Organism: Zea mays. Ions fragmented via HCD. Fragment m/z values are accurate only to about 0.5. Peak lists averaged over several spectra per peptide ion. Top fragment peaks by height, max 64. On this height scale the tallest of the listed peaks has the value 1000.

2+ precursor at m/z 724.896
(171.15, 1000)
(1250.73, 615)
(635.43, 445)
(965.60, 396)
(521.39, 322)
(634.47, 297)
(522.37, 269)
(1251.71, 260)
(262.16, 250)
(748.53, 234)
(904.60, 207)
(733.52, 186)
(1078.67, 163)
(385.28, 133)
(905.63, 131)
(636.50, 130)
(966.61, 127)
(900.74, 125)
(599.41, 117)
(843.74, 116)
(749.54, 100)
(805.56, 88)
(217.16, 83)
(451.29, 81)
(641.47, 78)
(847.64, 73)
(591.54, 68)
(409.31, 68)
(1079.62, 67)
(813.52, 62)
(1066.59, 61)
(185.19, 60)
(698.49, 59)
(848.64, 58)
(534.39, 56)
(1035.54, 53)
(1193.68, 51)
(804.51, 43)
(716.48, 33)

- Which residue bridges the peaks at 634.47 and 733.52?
  That is a gap of 99.05, so it matches valine (V) (residue mass 99.07).

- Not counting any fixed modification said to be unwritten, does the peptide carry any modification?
  Yes. On the peptide: carbamidomethylation on C12.

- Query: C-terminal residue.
  It is lysine (K).

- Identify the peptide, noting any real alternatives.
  {"VVGDLMTVLTLC(cam)K": "99%"}

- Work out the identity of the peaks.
  171.15 a2; 521.39 y4; 634.47 y5; 698.49 b7-H2O; 733.52 y6; 965.60 y8; 966.61 y8 13C; 1078.67 y9; 1079.62 y9 13C; 1193.68 y10; 1250.73 y11; 1251.71 y11 13C

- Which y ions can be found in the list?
  y4, y5, y6, y8, y9, y10 and y11.

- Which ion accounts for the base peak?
  At m/z 171.15 the ion is a2, which denotes the first 2 residues (VV), charge 1+, minus CO.

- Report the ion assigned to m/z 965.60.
  The identity of the m/z 965.60 peak is y8: the last 8 residues (MTVLTLCK), charge 1+.